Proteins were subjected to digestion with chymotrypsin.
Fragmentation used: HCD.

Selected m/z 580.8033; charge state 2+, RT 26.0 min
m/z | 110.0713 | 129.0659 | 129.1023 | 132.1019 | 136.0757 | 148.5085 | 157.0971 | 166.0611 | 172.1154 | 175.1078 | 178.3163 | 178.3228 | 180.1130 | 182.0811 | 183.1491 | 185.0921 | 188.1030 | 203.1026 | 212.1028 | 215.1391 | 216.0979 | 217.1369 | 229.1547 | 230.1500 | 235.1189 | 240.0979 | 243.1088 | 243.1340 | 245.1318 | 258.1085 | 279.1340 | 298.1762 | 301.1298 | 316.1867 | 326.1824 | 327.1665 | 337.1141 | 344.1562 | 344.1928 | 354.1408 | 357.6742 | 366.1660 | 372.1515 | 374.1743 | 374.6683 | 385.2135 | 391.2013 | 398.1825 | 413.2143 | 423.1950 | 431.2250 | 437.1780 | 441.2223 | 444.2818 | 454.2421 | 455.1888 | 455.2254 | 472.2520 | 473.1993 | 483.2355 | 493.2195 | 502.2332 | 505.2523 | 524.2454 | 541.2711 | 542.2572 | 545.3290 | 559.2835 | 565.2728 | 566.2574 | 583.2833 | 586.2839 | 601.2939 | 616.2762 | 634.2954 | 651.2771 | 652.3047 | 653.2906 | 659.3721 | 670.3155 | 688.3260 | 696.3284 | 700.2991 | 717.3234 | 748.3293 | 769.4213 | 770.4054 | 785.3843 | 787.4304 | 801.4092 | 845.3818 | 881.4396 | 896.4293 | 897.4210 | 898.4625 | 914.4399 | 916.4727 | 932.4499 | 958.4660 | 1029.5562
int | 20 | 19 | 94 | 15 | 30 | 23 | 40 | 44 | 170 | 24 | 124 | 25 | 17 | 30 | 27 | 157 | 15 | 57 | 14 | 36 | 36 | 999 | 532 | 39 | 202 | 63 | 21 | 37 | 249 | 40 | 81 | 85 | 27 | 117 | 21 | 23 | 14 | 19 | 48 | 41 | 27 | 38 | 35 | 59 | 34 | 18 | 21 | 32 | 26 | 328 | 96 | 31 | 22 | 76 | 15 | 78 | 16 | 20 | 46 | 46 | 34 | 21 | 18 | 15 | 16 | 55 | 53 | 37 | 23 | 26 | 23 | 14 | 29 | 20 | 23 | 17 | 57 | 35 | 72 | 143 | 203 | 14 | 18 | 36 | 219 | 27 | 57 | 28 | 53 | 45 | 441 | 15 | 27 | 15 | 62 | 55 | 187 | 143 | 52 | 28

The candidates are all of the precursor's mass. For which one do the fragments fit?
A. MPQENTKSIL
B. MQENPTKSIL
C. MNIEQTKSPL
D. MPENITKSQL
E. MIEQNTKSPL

Chosen: E (MIEQNTKSPL). Matches among the b and y ions: 2 for A, 2 for B, 9 for C, 2 for D and 15 for E.

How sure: 0.99
Fragment matches:
132.1019  y1
229.1547  y2
316.1867  y3
444.2818  y4
545.3290  y5
659.3721  y6
787.4304  y7
916.4727  y8
1029.5562  y9
245.1318  b2
374.1743  b3
502.2332  b4
616.2762  b5
717.3234  b6
932.4499  b8
298.1762  y3-H2O
769.4213  y7-H2O
770.4054  y7-NH3
385.2135  y7-H2O^2+
898.4625  y8-H2O
700.2991  b6-NH3
914.4399  b8-H2O
217.1369  a2
157.0971  SP-CO internal
185.0921  SP internal
188.1030  NT-CO internal
215.1391  IE-CO internal
216.0979  NT internal
230.1500  TK internal
240.0979  EQ-H2O internal
243.1088  QN internal
243.1340  IE internal
258.1085  EQ internal
326.1824  NTK-H2O internal
344.1562  QNT internal
344.1928  NTK internal
354.1408  EQN-H2O internal
372.1515  EQN internal
431.2250  NTKS internal
472.2520  QNTK internal
473.1993  EQNT internal